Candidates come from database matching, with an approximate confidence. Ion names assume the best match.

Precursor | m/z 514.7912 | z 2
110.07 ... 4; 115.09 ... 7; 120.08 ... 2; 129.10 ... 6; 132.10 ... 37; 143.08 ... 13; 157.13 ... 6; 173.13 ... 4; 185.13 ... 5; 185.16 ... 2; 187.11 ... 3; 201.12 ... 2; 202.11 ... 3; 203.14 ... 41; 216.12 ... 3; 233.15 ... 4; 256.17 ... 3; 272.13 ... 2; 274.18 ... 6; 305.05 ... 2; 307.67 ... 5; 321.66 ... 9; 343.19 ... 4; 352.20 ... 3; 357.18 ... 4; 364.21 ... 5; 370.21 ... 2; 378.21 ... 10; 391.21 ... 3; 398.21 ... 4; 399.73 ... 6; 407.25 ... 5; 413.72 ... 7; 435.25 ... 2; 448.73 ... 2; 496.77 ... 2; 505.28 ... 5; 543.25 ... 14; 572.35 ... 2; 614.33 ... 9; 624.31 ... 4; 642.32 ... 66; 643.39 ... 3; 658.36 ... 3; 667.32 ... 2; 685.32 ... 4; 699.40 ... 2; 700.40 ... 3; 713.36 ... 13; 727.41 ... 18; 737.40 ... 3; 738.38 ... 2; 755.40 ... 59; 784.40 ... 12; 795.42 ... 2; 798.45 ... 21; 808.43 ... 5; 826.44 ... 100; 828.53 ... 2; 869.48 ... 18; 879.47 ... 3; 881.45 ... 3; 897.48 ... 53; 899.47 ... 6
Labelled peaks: 132.10 -> y1 +L | 203.14 -> y2 +A | 274.18 -> y3 +A | 543.25 -> b4 | 272.13 -> b4^2+ | 642.32 -> b5 +V | 321.66 -> b5^2+ | 755.40 -> b6 +I | 378.21 -> b6^2+ | 826.44 -> b7 +A | 413.72 -> b7^2+ | 897.48 -> b8 +A | 185.13 -> y2-H2O | 256.17 -> y3-H2O | 624.31 -> b5-H2O | 737.40 -> b6-H2O | 738.38 -> b6-NH3 | 808.43 -> b7-H2O | 879.47 -> b8-H2O | 727.41 -> a6 | 798.45 -> a7 | 869.48 -> a8 | 115.09 -> internal-AA-CO | 143.08 -> internal-AA
Best candidate: EREQVIAAL - 0.99
PTMs: none | Molecular formula: C44H77N13O15 | Mass error: +1.6 ppm | Share of listed intensity explained: 76% | Cleavages seen: 5 of 8 | Protein match: UV excision repair protein RAD23 homolog B (RAD23B, P54727) | Residues: 203-211 | Taxon: Homo sapiens | Neutral mass: 1027.568 Da

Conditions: The specimen is from Homo sapiens. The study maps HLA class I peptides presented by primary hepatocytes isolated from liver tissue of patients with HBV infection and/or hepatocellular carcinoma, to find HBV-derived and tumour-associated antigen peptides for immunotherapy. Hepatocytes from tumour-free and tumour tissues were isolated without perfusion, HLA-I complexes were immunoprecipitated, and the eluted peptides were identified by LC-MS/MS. Experimental condition: extract: HLA-I bound peptides (immunoprecipitation). No enzymatic digestion preceded the measurement of these peptides. Data were collected with HCD fragmentation on Orbitrap Fusion Lumos.